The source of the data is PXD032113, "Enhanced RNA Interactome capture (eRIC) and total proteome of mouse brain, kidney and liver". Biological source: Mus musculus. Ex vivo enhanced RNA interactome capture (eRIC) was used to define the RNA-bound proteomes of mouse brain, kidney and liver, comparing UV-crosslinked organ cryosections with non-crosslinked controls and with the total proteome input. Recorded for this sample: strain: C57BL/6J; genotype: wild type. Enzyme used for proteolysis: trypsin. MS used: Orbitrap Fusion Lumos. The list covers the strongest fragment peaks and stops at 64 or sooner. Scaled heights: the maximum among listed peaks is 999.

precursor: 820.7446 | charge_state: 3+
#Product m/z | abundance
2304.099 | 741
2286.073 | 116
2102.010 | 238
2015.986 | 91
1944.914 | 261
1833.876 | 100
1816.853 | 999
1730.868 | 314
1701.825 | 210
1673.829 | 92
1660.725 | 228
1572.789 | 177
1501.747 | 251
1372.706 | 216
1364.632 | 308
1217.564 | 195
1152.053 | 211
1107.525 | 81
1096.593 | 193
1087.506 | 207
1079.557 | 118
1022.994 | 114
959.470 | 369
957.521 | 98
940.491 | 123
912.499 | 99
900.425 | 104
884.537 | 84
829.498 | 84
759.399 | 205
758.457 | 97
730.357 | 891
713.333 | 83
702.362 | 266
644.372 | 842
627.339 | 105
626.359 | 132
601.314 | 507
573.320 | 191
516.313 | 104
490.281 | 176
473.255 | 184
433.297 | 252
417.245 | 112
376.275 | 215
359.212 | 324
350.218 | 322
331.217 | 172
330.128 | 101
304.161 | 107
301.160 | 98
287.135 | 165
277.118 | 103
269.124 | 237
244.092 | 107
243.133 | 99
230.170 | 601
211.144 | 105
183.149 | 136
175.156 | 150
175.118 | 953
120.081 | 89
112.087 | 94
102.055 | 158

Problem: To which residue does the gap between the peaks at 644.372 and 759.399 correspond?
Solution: The step is 115.027; aspartate (D) has residue mass 115.027 and matches it.

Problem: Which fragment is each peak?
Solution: 175.118 is y1+ +R, 304.161 is y2+ +E, 417.245 is y3+ +L, 516.313 is y4+ +V, 644.372 is y5+ +Q, 759.399 is y6+ +D, 959.470 is y8+ +AE, 1217.564 is y10+ +EE, 1364.632 is y11+ +F, 1730.868 is y14+ +PLR, 2102.010 is y17+ +NQE, 359.212 is b1+ +[TMT6plex]-E, 473.255 is b2+ +N, 601.314 is b3+ +Q, 730.357 is b4+ +E, 940.491 is b6+ +PL, 1096.593 is b7+ +R, 1372.706 is b9+ +FE, 1501.747 is b10+ +E, 1572.789 is b11+ +A, 1701.825 is b12+ +E, 1816.853 is b13+ +D, 1944.914 is b14+ +Q, 287.135 is y2-NH3+, 626.359 is y5-H2O+, 713.333 is b4-NH3+, 1079.557 is b7-NH3+, 900.425 is b13-NH3++, 331.217 is a1+, 573.320 is a3+, 702.362 is a4+, 912.499 is a6+, 1673.829 is a12+, 183.149 is int PL-CO, 211.144 is int PL, 243.133 is int LE, 244.092 is int DQ, 277.118 is int FE, 330.128 is int EEA, 102.055 is imm E, 112.087 is imm R-NH3, 120.081 is imm F, 230.170 is cleaved tag

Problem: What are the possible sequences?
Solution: [TMT6plex]-ENQEPLRFEEAEDQVLER
Conf.: 0.99
Next best: none

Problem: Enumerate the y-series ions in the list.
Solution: y1, y2, y3, y4, y5, y6, y8, y10, y11, y14 and y17.